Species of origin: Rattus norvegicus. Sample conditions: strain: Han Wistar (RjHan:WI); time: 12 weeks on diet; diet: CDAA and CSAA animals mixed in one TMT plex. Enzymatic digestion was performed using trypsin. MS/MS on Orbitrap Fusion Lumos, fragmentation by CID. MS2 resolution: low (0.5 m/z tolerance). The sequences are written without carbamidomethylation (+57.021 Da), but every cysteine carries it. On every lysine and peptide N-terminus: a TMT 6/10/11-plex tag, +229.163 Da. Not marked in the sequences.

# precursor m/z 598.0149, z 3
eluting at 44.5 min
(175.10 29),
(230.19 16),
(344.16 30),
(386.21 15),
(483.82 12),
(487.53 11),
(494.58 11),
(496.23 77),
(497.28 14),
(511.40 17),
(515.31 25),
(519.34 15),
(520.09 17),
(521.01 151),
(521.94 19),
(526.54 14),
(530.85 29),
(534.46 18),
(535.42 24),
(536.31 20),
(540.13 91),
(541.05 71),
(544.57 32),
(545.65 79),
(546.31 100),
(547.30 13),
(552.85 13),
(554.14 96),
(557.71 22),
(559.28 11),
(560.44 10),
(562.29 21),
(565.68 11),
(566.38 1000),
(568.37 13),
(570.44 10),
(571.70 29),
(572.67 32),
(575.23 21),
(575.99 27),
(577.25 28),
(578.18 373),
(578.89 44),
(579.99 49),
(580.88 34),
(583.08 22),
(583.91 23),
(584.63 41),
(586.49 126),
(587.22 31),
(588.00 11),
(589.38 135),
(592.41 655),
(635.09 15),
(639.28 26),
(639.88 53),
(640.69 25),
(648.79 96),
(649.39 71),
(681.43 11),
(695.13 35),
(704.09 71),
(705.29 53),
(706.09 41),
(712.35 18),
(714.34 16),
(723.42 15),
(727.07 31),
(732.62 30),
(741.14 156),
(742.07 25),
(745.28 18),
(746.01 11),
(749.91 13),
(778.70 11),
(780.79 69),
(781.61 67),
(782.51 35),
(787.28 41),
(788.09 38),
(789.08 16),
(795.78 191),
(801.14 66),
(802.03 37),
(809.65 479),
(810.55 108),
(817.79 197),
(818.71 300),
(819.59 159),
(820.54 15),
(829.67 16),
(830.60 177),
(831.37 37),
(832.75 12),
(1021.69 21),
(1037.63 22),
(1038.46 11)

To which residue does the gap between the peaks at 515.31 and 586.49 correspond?
Observed difference: 71.18. Matching residue: alanine (A). Residue mass: 71.04.

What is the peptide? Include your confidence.
REAHKSEIAHR
Match confidence: near certain, 99%
Alternatives: nothing close

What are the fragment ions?
y1 (175.10) | y4 (496.23) | y4+i (497.28) | b2 (515.31) | y7²⁺ (535.42) | b10³⁺ (540.13) | b3 (586.49) | parent-H2O³⁺ (592.41) | b7²⁺ (648.79) | y10²⁺ (704.09) | b9²⁺ (741.14) | b10²⁺ (809.65)

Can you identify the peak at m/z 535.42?
The ion observed at m/z 535.42 is y7²⁺. It represents the last 7 residues (KSEIAHR), charge 2+.

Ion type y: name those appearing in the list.
y1, y4, y7 and y10.

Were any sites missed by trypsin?
The enzyme failed to cut after R1 and K5, giving a count of 2.

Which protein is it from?
Albumin (Alb, P02770), residues 24 to 34.